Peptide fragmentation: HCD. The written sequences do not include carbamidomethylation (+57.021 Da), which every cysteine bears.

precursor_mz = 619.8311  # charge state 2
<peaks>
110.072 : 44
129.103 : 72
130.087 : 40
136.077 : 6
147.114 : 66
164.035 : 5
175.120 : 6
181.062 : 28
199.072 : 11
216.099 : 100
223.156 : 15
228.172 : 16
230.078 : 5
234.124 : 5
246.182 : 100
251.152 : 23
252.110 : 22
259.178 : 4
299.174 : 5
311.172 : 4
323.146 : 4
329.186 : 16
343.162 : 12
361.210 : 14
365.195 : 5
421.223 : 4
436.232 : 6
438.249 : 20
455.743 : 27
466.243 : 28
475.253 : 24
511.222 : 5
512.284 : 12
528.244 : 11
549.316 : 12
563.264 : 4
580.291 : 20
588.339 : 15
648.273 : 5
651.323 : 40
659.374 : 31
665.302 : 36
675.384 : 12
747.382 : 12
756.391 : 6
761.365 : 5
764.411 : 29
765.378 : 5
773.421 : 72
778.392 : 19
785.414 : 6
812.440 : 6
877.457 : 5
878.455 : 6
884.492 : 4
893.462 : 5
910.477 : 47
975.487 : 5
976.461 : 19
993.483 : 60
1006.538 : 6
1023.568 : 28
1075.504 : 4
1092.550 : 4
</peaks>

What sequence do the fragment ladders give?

The 2+ precursor ion, m/z 619.8311, has neutral mass 1237.648 Da.

Starting from water plus a proton (19.018), the y series reads from the C-terminus:
y1 147.114: +128.096 = K
y2 246.182: +99.068 = V
y3 361.210: +115.028 = D
y4 475.253: +114.043 = N
y5 588.339: +113.086 = L/I
y6 659.374: +71.035 = A
y7 773.421: +114.047 = N
y8 910.477: +137.056 = H
y9 1023.568: +113.091 = L/I
Delta (MH+ - last y): 215.09 = a gap (could be N + T, or Q + S, in either order)

b series, read from the N-terminus, beginning at a proton (1.007):
b2 216.099: +215.092 = a gap (could be N + T, or Q + S, in either order)
b3 329.186: +113.087 = L/I
b4 466.243: +137.057 = H
b5 580.291: +114.048 = N
b6 651.323: +71.032 = A
b7 764.411: +113.088 = L/I
b8 878.455: +114.044 = N
b9 993.483: +115.028 = D
b10 1092.550: +99.067 = V
Last b ion to MH+ minus water: 128.09 = K

Partial sequence: [gap 215.092]LHNALNDVK. Read L as L or I.

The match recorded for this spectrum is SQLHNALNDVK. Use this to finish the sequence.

215.092 Da is SQ, whose residues add up to 215.091.
Whole peptide: calculated 1237.641 Da, measured 1237.648.

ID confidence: almost certain, 99%
Fragment matches: {"246.182": "y2", "216.099": "b2", "129.103": "y1-H2O", "773.421": "y7", "147.114": "y1", "993.483": "b9", "910.477": "y8", "110.072": "H immonium", "651.323": "b6", "130.087": "y1-NH3", "659.374": "y6", "764.411": "b7", "1023.568": "y9", "466.243": "b4", "455.743": "y8^2", "475.253": "y4", "251.152": "int(LH)", "252.110": "int(HN)", "438.249": "a4", "580.291": "b5", "976.461": "b9-NH3", "228.172": "y2-H2O", "329.186": "b3", "223.156": "int(LH-CO)", "588.339": "y5", "361.210": "y3", "343.162": "int(LND)", "747.382": "b7-NH3", "512.284": "y9^2", "199.072": "b2-NH3", "1006.538": "y9-NH3", "436.232": "int(LHNA)", "756.391": "y7-NH3", "878.455": "b8", "299.174": "int(NAL)", "365.195": "int(LHN)", "230.078": "int(ND)", "893.462": "y8-NH3", "1092.550": "b10", "323.146": "int(HNA)", "563.264": "b5-NH3", "311.172": "b3-H2O"}